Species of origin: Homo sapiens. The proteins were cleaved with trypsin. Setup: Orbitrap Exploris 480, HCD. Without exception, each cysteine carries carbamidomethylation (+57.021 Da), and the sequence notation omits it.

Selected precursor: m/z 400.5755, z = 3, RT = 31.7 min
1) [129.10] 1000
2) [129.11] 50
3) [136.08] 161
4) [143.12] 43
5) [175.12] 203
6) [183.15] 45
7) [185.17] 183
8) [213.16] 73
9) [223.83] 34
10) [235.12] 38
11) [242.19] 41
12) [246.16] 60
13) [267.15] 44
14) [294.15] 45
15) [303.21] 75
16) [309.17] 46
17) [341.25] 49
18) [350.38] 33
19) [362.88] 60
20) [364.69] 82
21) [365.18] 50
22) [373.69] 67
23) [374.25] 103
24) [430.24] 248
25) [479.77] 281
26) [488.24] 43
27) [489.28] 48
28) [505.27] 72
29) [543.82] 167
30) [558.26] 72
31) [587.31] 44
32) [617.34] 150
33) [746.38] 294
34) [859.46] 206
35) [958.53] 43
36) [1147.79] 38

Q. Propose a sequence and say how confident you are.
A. IKVLEQDKAR (almost certain, 99%)

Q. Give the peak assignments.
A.
175.12  y1
246.16  y2
374.25  y3
489.28  y4
617.34  y5
309.17  y5 2+
746.38  y6
373.69  y6 2+
859.46  y7
430.24  y7 2+
958.53  y8
479.77  y8 2+
543.82  y9 2+
242.19  b2
341.25  b3
364.69  y6-H2O 2+
365.18  y6-NH3 2+
185.17  internal-VL-CO
213.16  internal-VL
129.11  Imm-R